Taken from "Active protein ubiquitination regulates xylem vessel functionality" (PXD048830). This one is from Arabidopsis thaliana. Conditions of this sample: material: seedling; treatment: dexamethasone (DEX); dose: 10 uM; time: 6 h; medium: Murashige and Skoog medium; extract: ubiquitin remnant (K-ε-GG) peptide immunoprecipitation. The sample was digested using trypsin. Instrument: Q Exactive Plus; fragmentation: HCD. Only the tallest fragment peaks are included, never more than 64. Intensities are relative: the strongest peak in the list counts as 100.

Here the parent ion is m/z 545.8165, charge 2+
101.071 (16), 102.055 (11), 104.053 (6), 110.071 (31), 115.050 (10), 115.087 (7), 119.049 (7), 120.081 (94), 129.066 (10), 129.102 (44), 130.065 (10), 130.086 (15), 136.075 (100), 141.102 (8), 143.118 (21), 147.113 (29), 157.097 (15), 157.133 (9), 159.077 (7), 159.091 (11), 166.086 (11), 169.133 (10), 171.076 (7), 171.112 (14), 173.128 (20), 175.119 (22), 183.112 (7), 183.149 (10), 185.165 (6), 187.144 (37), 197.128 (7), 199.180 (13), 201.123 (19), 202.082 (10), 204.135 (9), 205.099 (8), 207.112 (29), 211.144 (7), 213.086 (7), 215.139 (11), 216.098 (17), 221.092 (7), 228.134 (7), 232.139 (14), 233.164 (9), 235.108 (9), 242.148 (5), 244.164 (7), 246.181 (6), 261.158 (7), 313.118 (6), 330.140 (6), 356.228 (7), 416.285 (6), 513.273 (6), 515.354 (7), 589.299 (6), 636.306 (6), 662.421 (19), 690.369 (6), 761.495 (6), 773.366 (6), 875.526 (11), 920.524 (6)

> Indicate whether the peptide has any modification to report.
No modifications to list.

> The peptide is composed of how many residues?
10 residues long.

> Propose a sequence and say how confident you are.
TNNVFVGLVK
P(correct): 99%

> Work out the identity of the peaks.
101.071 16 unassigned
102.055 11 unassigned
104.053 6 unassigned
110.071 31 unassigned
115.050 10 unassigned
115.087 7 unassigned
119.049 7 unassigned
120.081 94 immonium F
129.066 10 unassigned
129.102 44 y1-H2O
130.065 10 unassigned
130.086 15 y1-NH3
136.075 100 unassigned
141.102 8 unassigned
143.118 21 unassigned
147.113 29 y1
157.097 15 unassigned
157.133 9 unassigned
159.077 7 unassigned
159.091 11 unassigned
166.086 11 unassigned
169.133 10 unassigned
171.076 7 unassigned
171.112 14 unassigned
173.128 20 unassigned
175.119 22 unassigned
183.112 7 unassigned
183.149 10 unassigned
185.165 6 unassigned
187.144 37 unassigned
197.128 7 unassigned
199.180 13 unassigned
201.123 19 unassigned
202.082 10 unassigned
204.135 9 unassigned
205.099 8 unassigned
207.112 29 unassigned
211.144 7 unassigned
213.086 7 unassigned
215.139 11 unassigned
216.098 17 b2
221.092 7 unassigned
228.134 7 unassigned
232.139 14 unassigned
233.164 9 unassigned
235.108 9 unassigned
242.148 5 unassigned
244.164 7 unassigned
246.181 6 y2
261.158 7 unassigned
313.118 6 unassigned
330.140 6 b3
356.228 7 unassigned
416.285 6 y4
513.273 6 unassigned
515.354 7 y5
589.299 6 unassigned
636.306 6 unassigned
662.421 19 y6
690.369 6 unassigned
761.495 6 y7
773.366 6 unassigned
875.526 11 y8
920.524 6 unassigned

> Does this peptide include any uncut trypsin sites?
Zero missed sites.